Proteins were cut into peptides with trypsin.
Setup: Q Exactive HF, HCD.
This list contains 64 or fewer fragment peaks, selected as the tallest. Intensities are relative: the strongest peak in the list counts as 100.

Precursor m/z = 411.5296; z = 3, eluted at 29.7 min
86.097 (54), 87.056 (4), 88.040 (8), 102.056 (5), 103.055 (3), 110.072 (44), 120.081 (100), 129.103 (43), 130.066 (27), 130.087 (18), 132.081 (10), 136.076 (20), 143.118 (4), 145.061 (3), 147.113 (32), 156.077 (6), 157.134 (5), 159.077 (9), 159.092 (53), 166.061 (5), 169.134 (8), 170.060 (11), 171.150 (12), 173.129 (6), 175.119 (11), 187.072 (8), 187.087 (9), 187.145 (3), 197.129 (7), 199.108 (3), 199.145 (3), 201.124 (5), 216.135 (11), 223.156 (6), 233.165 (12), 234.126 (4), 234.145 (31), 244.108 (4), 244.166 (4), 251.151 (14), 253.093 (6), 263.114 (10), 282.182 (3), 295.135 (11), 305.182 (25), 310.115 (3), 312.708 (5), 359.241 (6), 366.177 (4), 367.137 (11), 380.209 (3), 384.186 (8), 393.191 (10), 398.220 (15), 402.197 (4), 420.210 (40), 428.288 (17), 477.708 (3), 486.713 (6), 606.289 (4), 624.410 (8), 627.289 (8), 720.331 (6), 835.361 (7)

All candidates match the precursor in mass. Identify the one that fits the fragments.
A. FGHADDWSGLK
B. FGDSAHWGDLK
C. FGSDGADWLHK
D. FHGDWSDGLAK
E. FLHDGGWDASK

Selected: E, FLHDGGWDASK.

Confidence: 99%
Fragment assignments: 147.113 -> y1; 234.145 -> y2; 305.182 -> y3; 420.210 -> y4; 606.289 -> y5; 720.331 -> y7; 835.361 -> y8; 486.713 -> y9++; 398.220 -> b3; 627.289 -> b6; 129.103 -> y1-H2O; 130.087 -> y1-NH3; 216.135 -> y2-H2O; 402.197 -> y4-H2O; 295.135 -> y5-NH3++; 477.708 -> y9-H2O++; 380.209 -> b3-H2O; 233.165 -> a2; 159.077 -> int AS; 187.072 -> int DA; 223.156 -> int LH-CO; 244.108 -> int GW; 251.151 -> int LH; 253.093 -> int HD; 310.115 -> int HDG; 366.177 -> int LHD; 367.137 -> int HDGG; 86.097 -> immonium L/I; 88.040 -> immonium D; 110.072 -> immonium H; 120.081 -> immonium F; 159.092 -> immonium W